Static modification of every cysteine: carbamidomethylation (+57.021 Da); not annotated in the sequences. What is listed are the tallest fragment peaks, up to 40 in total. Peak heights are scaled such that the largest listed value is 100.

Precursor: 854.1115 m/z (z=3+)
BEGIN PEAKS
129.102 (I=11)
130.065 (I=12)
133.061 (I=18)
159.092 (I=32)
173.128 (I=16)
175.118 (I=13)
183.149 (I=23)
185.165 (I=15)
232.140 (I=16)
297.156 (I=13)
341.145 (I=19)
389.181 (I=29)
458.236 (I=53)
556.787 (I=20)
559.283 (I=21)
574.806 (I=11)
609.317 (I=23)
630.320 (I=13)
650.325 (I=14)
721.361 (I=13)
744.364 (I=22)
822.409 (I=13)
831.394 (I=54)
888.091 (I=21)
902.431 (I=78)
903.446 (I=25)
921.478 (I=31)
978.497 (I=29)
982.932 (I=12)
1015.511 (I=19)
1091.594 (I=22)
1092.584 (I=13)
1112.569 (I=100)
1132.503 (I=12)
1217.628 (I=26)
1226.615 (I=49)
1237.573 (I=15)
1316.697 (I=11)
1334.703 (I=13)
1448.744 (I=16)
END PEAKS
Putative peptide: GVAGDHIATVGLGSVNPIASNATPEGR
ID confidence: confident
Mods: none | Formula: C108H178N34O38 | Calculated mass: 2559.3041 Da | Intensity explained: 69% | Bond coverage: 17 of 26 | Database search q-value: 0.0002 | From protein: Peptidoglycan-binding protein ArfA (arfA, P9WIU5) | Protein positions: 289-315 | Organism: Mycobacterium tuberculosis | Neutral mass: 2559.313 Da | Residues the ladder does not order: G1-I7, L12-G13, S14-V15, P24-E25
Assignments:
BEGIN PEAKS
129.102 (I=11) "a(2)"
130.065 (I=12) "?"
133.061 (I=18) "?"
159.092 (I=32) "?"
173.128 (I=16) "?"
175.118 (I=13) "y(1)"
183.149 (I=23) "?"
185.165 (I=15) "?"
232.140 (I=16) "y(2)"
297.156 (I=13) "?"
341.145 (I=19) "?"
389.181 (I=29) "?"
458.236 (I=53) "y(4)"
556.787 (I=20) "y(11)(2+)"
559.283 (I=21) "y(5)"
574.806 (I=11) "b(13)(2+)"
609.317 (I=23) "b(14)-H2O(2+)"
630.320 (I=13) "y(6)"
650.325 (I=14) "b(7)"
721.361 (I=13) "b(8)"
744.364 (I=22) "y(7)"
822.409 (I=13) "b(9)"
831.394 (I=54) "y(8)"
888.091 (I=21) "?"
902.431 (I=78) "y(9)"
903.446 (I=25) "?"
921.478 (I=31) "b(10)"
978.497 (I=29) "b(11)"
982.932 (I=12) "?"
1015.511 (I=19) "y(10)"
1091.594 (I=22) "?"
1092.584 (I=13) "?"
1112.569 (I=100) "y(11)"
1132.503 (I=12) "?"
1217.628 (I=26) "b(14)-H2O"
1226.615 (I=49) "y(12)"
1237.573 (I=15) "?"
1316.697 (I=11) "b(15)-H2O"
1334.703 (I=13) "b(15)"
1448.744 (I=16) "b(16)"
END PEAKS

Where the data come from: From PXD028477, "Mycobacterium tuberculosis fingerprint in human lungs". Organisms in this study: Homo sapiens and Mycobacterium tuberculosis H37Rv. Experimental condition: material: exhaled breath condensate; extract: total protein, trypsin digest. The enzyme used for digestion was trypsin. Data acquired on Q Exactive HF-X.